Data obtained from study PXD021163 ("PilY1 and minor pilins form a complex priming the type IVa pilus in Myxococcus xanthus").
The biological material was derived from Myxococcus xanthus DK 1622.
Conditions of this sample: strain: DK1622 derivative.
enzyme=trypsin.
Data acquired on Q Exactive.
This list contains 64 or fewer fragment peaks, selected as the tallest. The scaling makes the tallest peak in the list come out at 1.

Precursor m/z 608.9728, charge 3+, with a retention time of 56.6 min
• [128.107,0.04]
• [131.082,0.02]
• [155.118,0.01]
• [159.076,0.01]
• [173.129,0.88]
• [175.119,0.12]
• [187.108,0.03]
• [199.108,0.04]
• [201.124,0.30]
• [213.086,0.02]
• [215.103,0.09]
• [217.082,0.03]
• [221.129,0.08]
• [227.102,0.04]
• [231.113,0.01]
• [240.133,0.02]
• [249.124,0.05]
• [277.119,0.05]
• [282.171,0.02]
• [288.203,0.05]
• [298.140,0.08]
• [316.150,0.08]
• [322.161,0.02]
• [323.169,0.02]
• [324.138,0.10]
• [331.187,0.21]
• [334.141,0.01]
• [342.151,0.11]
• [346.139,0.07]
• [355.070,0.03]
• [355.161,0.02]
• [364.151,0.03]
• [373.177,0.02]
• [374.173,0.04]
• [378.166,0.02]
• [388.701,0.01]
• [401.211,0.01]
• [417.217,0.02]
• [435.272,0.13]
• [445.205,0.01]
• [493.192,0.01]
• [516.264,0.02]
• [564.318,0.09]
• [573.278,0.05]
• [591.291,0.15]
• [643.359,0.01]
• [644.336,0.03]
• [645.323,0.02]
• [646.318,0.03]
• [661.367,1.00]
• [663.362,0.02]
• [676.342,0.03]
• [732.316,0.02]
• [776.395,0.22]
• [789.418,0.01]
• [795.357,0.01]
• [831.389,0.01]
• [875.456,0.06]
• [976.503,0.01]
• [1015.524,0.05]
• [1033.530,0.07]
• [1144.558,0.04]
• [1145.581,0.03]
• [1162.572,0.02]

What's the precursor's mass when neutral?
Applying (m/z − 1.00728) × 3 yields 1823.897 Da.

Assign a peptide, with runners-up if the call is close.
{"SIVDTFEGTVDPEFIR": "98%"}

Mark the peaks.
175.119  y1
288.203  y2
435.272  y3
564.318  y4
661.367  y5
331.187  y5++
776.395  y6
388.701  y6++
875.456  y7
976.503  y8
1033.530  y9
1162.572  y10
201.124  b2
516.264  b5
643.359  y5-H2O
644.336  y5-NH3
1015.524  y9-H2O
1144.558  y10-H2O
573.278  y10-NH3++
646.318  y11-H2O++
645.323  b6-H2O
831.389  b8-H2O
173.129  a2
131.082  internal-GT-CO
159.076  internal-GT
187.108  internal-VD-CO
199.108  internal-PE-CO
213.086  internal-DP
215.103  internal-VD
217.082  internal-DT
221.129  internal-TF-CO
227.102  internal-PE
231.113  internal-TF-H2O
249.124  internal-TF
277.119  internal-FE
298.140  internal-VDT-H2O
316.150  internal-VDT
334.141  internal-FEG
346.139  internal-DTF-H2O
364.151  internal-DTF
374.173  internal-PEF
378.166  internal-TFE
493.192  internal-DTFE